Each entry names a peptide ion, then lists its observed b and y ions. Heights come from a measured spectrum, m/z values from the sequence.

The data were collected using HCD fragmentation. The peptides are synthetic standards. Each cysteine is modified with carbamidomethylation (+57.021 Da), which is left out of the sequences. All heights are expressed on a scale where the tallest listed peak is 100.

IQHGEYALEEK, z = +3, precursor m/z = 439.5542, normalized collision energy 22
147.113 | 16 "y1"
259.645 | 19 "y4²⁺"
276.155 | 33 "y2"
283.140 | 19 "b5²⁺"
295.163 | 15 "y5²⁺"
364.672 | 16 "b6²⁺"
376.695 | 19 "y6²⁺"
400.190 | 13 "b7²⁺"
405.198 | 30 "y3"
518.282 | 100 "y4"
521.254 | 20 "b9²⁺"
538.256 | 23 "y9²⁺"
565.273 | 33 "b5"
589.319 | 49 "y5"
602.286 | 45 "y10²⁺"
728.336 | 20 "b6"
752.383 | 10 "y6"
799.373 | 37 "b7"

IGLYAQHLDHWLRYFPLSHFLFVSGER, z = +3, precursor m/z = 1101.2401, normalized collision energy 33
171.113 | 28 "b2"
175.119 | 100 "y1"
284.197 | 43 "b3"
448.215 | 20 "y4"
546.285 | 18 "y9²⁺"
547.283 | 20 "y5"
694.352 | 29 "y6"
694.870 | 25 "y12²⁺"
783.415 | 40 "b7"
802.428 | 23 "b13²⁺"
807.436 | 35 "y7"
927.986 | 17 "y15²⁺"
954.504 | 62 "y8"
957.494 | 27 "b15²⁺"
1011.526 | 27 "b9"
1077.568 | 31 "y17²⁺"
1091.563 | 41 "y9"
1174.608 | 17 "b19²⁺"
1178.595 | 21 "y10"
1203.611 | 33 "y19²⁺"
1260.153 | 21 "y20²⁺"
1291.679 | 16 "y11"
1328.682 | 45 "y21²⁺"
1388.732 | 54 "y12"
1535.801 | 18 "y13"

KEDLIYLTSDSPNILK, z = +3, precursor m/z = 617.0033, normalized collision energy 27
147.113 | 10 "y1"
187.144 | 3 "y3²⁺"
258.145 | 2 "b2"
260.197 | 16 "y2"
292.692 | 3 "y5²⁺"
336.208 | 3 "y6²⁺"
373.172 | 3 "b3"
373.281 | 3 "y3"
381.705 | 6 "b6²⁺"
437.237 | 3 "y8²⁺"
438.247 | 6 "b7²⁺"
486.256 | 9 "b4"
487.324 | 2 "y4"
487.761 | 9 "y9²⁺"
488.771 | 12 "b8²⁺"
544.303 | 2 "y10²⁺"
584.377 | 29 "y5"
599.340 | 60 "b5"
633.317 | 1 "b11²⁺"
671.409 | 38 "y6"
738.864 | 1 "b13²⁺"
762.403 | 100 "b6"
786.436 | 48 "y7"
795.406 | 2 "b14²⁺"
796.432 | 1 "y14²⁺"
851.949 | 1 "b15²⁺"
873.468 | 70 "y8"
875.487 | 54 "b7"
974.515 | 65 "y9"
976.535 | 17 "b8"
1087.599 | 7 "y10"
1178.594 | 1 "b10"
1250.663 | 1 "y11"
1265.626 | 2 "b11"
1476.722 | 1 "b13"

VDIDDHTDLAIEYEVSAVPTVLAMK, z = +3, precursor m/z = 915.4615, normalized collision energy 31
147.113 | 8 "y1"
215.103 | 3 "b2"
278.153 | 6 "y2"
349.190 | 12 "y3"
380.225 | 6 "y7²⁺"
462.274 | 17 "y4"
465.278 | 3 "y9²⁺"
512.733 | 3 "b9²⁺"
548.251 | 8 "b10²⁺"
561.343 | 6 "y5"
604.793 | 7 "b11²⁺"
662.391 | 3 "y6"
669.315 | 24 "b12²⁺"
695.299 | 7 "b6"
750.846 | 5 "b13²⁺"
759.443 | 100 "y7"
796.347 | 6 "b7"
858.512 | 44 "y8"
911.374 | 14 "b8"
929.549 | 28 "y9"
1016.581 | 55 "y10"
1024.458 | 23 "b9"
1095.495 | 76 "b10"
1115.649 | 25 "y11"
1208.579 | 40 "b11"
1244.692 | 8 "y12"
1337.622 | 50 "b12"
1407.755 | 3 "y13"
1500.685 | 6 "b13"
1629.728 | 6 "b14"

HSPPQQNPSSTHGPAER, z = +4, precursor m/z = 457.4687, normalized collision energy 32
175.119 | 18 "y1"
210.106 | 5 "b4²⁺"
225.098 | 26 "b2"
236.629 | 6 "y4²⁺"
265.140 | 3 "y5²⁺"
274.135 | 29 "b5²⁺"
322.151 | 17 "b3"
333.670 | 21 "y6²⁺"
338.164 | 6 "b6²⁺"
346.837 | 19 "y10³⁺"
375.199 | 5 "y3"
384.193 | 6 "y7²⁺"
419.204 | 14 "b4"
427.709 | 13 "y8²⁺"
471.225 | 31 "y9²⁺"
472.251 | 24 "y4"
519.752 | 100 "y10²⁺"
529.273 | 67 "y5"
547.262 | 35 "b5"
576.773 | 12 "y11²⁺"
666.332 | 33 "y6"
675.321 | 9 "b6"
767.379 | 11 "y7"
789.364 | 3 "b7"
854.411 | 23 "y8"
941.444 | 16 "y9"
1038.496 | 10 "y10"

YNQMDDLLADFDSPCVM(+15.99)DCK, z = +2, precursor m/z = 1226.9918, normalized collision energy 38
147.113 | 7 "y1"
278.114 | 71 "b2"
307.143 | 100 "y2"
406.172 | 62 "b3"
422.170 | 33 "y3"
537.213 | 9 "b4"
569.206 | 60 "y4"
652.240 | 12 "b5"
668.274 | 27 "y5"
767.266 | 7 "b6"
787.320 | 3 "y13²⁺"
828.305 | 10 "y6"
880.351 | 3 "b7"
925.358 | 50 "y7"
1012.390 | 31 "y8"
1127.417 | 3 "y9"
1274.485 | 4 "y10"
1389.512 | 7 "y11"
1460.549 | 4 "y12"

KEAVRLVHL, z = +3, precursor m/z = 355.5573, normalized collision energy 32
132.102 | 53 "y1"
269.161 | 100 "y2"
292.679 | 9 "b5²⁺"
319.211 | 3 "y5²⁺"
349.221 | 7 "b6²⁺"
368.229 | 12 "y3"
398.756 | 7 "b7²⁺"
404.264 | 32 "y7²⁺"
467.285 | 9 "b8²⁺"
468.785 | 40 "y8²⁺"
481.313 | 4 "y4"
584.352 | 12 "b5"
637.414 | 12 "y5"
697.436 | 13 "b6"
736.483 | 16 "y6"
796.504 | 16 "b7"
807.520 | 12 "y7"

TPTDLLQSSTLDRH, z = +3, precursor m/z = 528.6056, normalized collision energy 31
156.077 | 22 "y1"
156.593 | 9 "y2²⁺"
199.108 | 34 "b2"
214.106 | 1 "y3²⁺"
270.648 | 12 "y4²⁺"
300.155 | 4 "b3"
312.178 | 27 "y2"
321.172 | 25 "y5²⁺"
364.688 | 15 "y6²⁺"
408.204 | 17 "y7²⁺"
415.182 | 22 "b4"
427.205 | 64 "y3"
472.233 | 11 "y8²⁺"
528.266 | 62 "b5"
528.775 | 15 "y9²⁺"
540.289 | 77 "y4"
585.317 | 14 "y10²⁺"
641.337 | 100 "y5"
641.350 | 100 "b6"
642.831 | 17 "y11²⁺"
693.355 | 34 "y12²⁺"
714.870 | 1 "b13²⁺"
728.369 | 52 "y6"
741.881 | 11 "y13²⁺"
769.409 | 9 "b7"
815.401 | 89 "y7"
856.441 | 3 "b8"
943.459 | 26 "y8"
943.473 | 26 "b9"
1056.543 | 8 "y9"
1169.627 | 1 "y10"
1284.654 | 1 "y11"

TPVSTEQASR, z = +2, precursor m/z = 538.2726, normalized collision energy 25
175.119 | 3 "y1"
199.108 | 30 "b2"
262.151 | 4 "y2"
298.176 | 35 "b3"
333.188 | 5 "y3"
346.172 | 2 "y6²⁺"
385.208 | 12 "b4"
389.688 | 1 "y7²⁺"
439.222 | 14 "y8²⁺"
461.247 | 9 "y4"
486.256 | 3 "b5"
487.749 | 100 "y9²⁺"
590.289 | 15 "y5"
615.298 | 3 "b6"
691.337 | 23 "y6"
743.357 | 2 "b7"
778.369 | 81 "y7"
814.394 | 1 "b8"
877.437 | 37 "y8"
901.426 | 1 "b9"
974.490 | 3 "y9"

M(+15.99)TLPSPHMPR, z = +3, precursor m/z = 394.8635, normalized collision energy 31
175.119 | 41 "y1"
249.090 | 11 "b2"
270.639 | 33 "y4²⁺"
272.172 | 26 "y2"
319.166 | 100 "y5²⁺"
362.682 | 23 "y6²⁺"
403.212 | 32 "y3"
411.208 | 59 "y7²⁺"
467.750 | 10 "y8²⁺"
540.271 | 22 "y4"
637.324 | 53 "y5"
724.356 | 23 "y6"
821.409 | 22 "y7"

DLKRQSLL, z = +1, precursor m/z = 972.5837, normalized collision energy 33
357.213 | 3 "b3"
460.277 | 1 "y4"
513.314 | 27 "b4"
616.378 | 11 "y5"
641.373 | 8 "b5"
728.405 | 5 "b6"
744.473 | 13 "y6"
841.489 | 16 "b7"
857.557 | 100 "y7"

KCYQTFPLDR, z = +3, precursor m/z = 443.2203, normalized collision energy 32
175.119 | 27 "y1"
250.645 | 17 "y4²⁺"
289.133 | 3 "b2"
290.146 | 5 "y2"
290.631 | 2 "b4²⁺"
324.179 | 1 "y5²⁺"
341.155 | 1 "b5²⁺"
403.230 | 15 "y3"
452.196 | 4 "b3"
500.283 | 100 "y4"
580.255 | 5 "b4"
600.279 | 2 "y9²⁺"
647.351 | 4 "y5"
681.302 | 8 "b5"
748.399 | 1 "y6"
828.371 | 1 "b6"

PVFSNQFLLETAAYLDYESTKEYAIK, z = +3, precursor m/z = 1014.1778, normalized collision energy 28
147.113 | 25 "y1"
197.128 | 100 "b2"
260.197 | 16 "y2"
331.234 | 17 "y3"
344.197 | 45 "b3"
431.229 | 18 "b4"
470.261 | 7 "y8²⁺"
494.297 | 17 "y4"
545.272 | 17 "b5"
616.314 | 34 "y10²⁺"
623.340 | 11 "y5"
673.330 | 24 "b6"
673.827 | 9 "y11²⁺"
730.369 | 19 "y12²⁺"
811.901 | 16 "y13²⁺"
820.399 | 20 "b7"
847.420 | 18 "y14²⁺"
882.938 | 15 "y15²⁺"
933.462 | 72 "y16²⁺"
933.483 | 72 "b8"
939.515 | 46 "y8"
997.983 | 25 "y17²⁺"
1046.567 | 24 "b9"
1054.525 | 35 "y18²⁺"
1068.557 | 30 "y9"
1111.067 | 49 "y19²⁺"
1175.609 | 20 "b10"
1184.602 | 43 "y20²⁺"
1231.620 | 39 "y10"
1248.631 | 11 "y21²⁺"
1276.657 | 12 "b11"
1305.652 | 18 "y22²⁺"
1346.647 | 50 "y11"
1349.168 | 25 "y23²⁺"
1418.731 | 21 "b13"
1422.703 | 44 "y24²⁺"
1459.731 | 36 "y12"
1622.795 | 20 "y13"
1693.832 | 14 "y14"

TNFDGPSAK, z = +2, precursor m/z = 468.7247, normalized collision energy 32
147.113 | 8 "y1"
216.098 | 57 "b2"
218.150 | 11 "y2"
305.182 | 4 "y3"
361.179 | 2 "y7²⁺"
363.166 | 2 "b3"
402.235 | 17 "y4"
418.201 | 1 "y8²⁺"
459.256 | 100 "y5"
478.193 | 1 "b4"
574.283 | 49 "y6"
721.352 | 72 "y7"
835.394 | 10 "y8"